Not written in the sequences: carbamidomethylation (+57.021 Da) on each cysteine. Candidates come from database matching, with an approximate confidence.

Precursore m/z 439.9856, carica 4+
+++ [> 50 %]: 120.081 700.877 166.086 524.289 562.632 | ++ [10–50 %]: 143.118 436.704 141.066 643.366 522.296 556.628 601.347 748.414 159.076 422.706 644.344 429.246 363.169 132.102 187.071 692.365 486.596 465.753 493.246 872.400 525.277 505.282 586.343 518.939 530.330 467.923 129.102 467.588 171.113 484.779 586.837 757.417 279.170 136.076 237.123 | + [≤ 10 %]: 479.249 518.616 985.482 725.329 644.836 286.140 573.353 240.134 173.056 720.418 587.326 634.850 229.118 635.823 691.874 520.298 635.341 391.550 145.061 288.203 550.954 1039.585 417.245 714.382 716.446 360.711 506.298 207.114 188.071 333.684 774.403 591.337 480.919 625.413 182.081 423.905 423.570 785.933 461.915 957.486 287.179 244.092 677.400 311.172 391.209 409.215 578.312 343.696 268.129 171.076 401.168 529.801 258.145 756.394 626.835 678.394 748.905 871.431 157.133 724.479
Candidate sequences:
  AN(deam)GLDNKLREDLERL (0.98)
Elemental formula: C73H125N23O27
Calculated mass: 1755.9115 Da
Mass error: +1.0 ppm
Explained intensity: 41%
Neutral mass: 1755.913 Da
Marked peaks: 700.88 y11^2, 524.29 y13^3, 562.63 y14^3, 643.37 y10^2, 522.30 y8^2, 748.41 y12-18^2, 159.08 a2, 429.25 y10^3, 132.10 y1, 187.07 b2, 692.37 y11-17^2, 465.75 y7^2, 505.28 y12^3, 586.34 y9^2, 530.33 y4, 467.92 y11^3 isotope, 467.59 y11^3, 757.42 y12^2, 286.14 int N(deam)GL, 634.85 y10-17^2, 691.87 y11-18^2, 288.20 y2, 417.25 y3, 774.40 y6, 785.93 y13^2, 244.09 b3, 401.17 int N(deam)GLD, 756.39 y6-18, 748.91 y12-17^2

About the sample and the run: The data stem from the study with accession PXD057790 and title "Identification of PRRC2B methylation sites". The sample originates from Homo sapiens. Recorded for this sample: strain: HEK 293T; extract: chymotrypsin digest. Proteolytic enzyme: chymotrypsin. MS/MS on Q Exactive, fragmentation by HCD.